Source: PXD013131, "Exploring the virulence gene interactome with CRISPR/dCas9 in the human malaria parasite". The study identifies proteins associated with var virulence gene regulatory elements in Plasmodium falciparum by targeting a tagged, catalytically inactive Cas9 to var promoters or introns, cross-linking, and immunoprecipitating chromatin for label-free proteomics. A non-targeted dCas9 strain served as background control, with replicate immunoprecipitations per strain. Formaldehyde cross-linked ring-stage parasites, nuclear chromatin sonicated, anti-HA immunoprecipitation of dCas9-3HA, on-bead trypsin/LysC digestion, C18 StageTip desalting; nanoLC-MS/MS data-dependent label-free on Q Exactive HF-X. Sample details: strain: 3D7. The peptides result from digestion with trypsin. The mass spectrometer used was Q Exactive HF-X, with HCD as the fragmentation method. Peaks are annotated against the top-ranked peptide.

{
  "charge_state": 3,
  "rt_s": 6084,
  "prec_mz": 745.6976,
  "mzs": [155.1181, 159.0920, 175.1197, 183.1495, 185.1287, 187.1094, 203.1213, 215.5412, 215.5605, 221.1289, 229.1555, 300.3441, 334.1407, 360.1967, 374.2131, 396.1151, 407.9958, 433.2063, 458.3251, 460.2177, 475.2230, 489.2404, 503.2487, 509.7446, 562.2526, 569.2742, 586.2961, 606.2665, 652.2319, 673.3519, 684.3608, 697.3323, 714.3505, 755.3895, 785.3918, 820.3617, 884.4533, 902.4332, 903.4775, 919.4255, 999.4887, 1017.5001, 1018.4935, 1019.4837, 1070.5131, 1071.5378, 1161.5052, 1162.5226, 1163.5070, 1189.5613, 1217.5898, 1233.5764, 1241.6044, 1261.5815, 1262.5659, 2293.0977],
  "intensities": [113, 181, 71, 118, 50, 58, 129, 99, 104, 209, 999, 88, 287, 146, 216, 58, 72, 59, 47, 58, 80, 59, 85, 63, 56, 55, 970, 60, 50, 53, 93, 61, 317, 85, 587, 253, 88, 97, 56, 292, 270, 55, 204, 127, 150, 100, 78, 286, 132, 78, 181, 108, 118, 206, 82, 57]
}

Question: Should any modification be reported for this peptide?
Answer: Yes: oxidation on M1.

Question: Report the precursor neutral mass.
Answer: With 1.00728 as the proton mass, (m/z − 1.00728) × 3 = 2234.071 Da.

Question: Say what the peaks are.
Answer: 175.12 is y1; 334.14 is int FAD; 360.20 is b3; 374.21 is y3; 433.21 is int VFAD; 475.22 is b4; 489.24 is y4; 569.27 is y5-NH3; 586.30 is y5; 606.27 is b5; 697.33 is y6-NH3; 714.35 is y6; 785.39 is y7; 820.36 is b7; 884.45 is y8; 919.43 is b8; 999.49 is y9; 1018.49 is b9; 1070.51 is y10; 1217.59 is y11

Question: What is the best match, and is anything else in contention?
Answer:
  M(ox)LVDMVDVVFADVAQPDQAR 99%

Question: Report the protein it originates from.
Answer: rRNA 2'-O-methyltransferase fibrillarin (PF3D7_1407100, Q8IM23), residues 229 to 248.